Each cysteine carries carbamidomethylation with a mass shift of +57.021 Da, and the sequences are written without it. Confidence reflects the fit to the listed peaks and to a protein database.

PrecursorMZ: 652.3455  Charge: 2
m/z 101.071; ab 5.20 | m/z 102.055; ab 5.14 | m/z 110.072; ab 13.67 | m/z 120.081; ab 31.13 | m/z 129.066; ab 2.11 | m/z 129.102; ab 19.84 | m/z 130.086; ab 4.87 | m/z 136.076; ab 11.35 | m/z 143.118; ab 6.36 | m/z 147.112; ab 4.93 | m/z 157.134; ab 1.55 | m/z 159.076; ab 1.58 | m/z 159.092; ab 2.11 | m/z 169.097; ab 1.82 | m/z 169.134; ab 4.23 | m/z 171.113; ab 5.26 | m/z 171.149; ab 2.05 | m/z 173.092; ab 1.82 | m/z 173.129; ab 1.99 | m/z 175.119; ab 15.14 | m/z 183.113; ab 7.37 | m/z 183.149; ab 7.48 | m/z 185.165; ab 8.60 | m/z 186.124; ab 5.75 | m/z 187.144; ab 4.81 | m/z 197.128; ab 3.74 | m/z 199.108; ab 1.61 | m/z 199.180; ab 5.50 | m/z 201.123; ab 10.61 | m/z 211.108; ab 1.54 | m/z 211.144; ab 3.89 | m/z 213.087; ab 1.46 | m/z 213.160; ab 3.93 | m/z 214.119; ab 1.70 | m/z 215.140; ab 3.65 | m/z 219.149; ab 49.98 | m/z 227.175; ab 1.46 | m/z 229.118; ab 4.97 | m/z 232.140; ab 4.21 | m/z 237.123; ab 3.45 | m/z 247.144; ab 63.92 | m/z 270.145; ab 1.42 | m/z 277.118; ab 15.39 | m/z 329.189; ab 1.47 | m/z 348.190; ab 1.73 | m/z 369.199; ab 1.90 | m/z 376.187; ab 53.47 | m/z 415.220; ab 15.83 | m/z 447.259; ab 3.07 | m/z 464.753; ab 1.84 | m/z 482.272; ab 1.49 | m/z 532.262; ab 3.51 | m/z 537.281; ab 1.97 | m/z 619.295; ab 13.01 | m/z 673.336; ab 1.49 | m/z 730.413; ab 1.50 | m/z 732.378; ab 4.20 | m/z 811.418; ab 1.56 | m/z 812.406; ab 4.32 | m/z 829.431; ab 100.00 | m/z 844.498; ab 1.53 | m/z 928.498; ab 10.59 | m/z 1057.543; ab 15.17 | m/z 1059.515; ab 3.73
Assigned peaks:
829.431: y7
247.144: b2
376.187: b3
219.149: a2
120.081: immonium F
415.220: y7++
277.118: internal-FE
1057.543: y9
175.119: y1
110.072: immonium H
619.295: y5
136.076: immonium Y
201.123: internal-IS
928.498: y8
183.149: internal-PI-CO
183.113: internal-IS-H2O
102.055: immonium E
229.118: internal-EV
812.406: y7-NH3
169.134: internal-VP-CO
232.140: y2
732.378: y6
211.144: internal-PI
197.128: internal-VP
532.262: y4
173.129: internal-IS-CO
369.199: y3
464.753: y8++
348.190: a3
811.418: y7-H2O
211.108: internal-EV-H2O
Possible sequences:
* VFEVPISYHGR | confident, 99%
Monoisotopic mass: 1302.6721 Da | Mass error: +3.4 ppm | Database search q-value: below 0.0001 | Species: Myxococcus xanthus | Measured neutral mass: 1302.676 Da | Order not fixed by the main ion series: V1-F2

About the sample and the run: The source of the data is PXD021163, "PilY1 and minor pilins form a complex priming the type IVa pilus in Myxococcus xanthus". The sample derives from Myxococcus xanthus DK 1622. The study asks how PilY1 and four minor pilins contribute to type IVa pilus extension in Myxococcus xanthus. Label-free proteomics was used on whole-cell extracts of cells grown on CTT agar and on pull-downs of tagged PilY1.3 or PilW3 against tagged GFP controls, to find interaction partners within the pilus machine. Conditions of this sample: strain: DK1622 derivative. For digestion, trypsin was used. These spectra were measured on Q Exactive.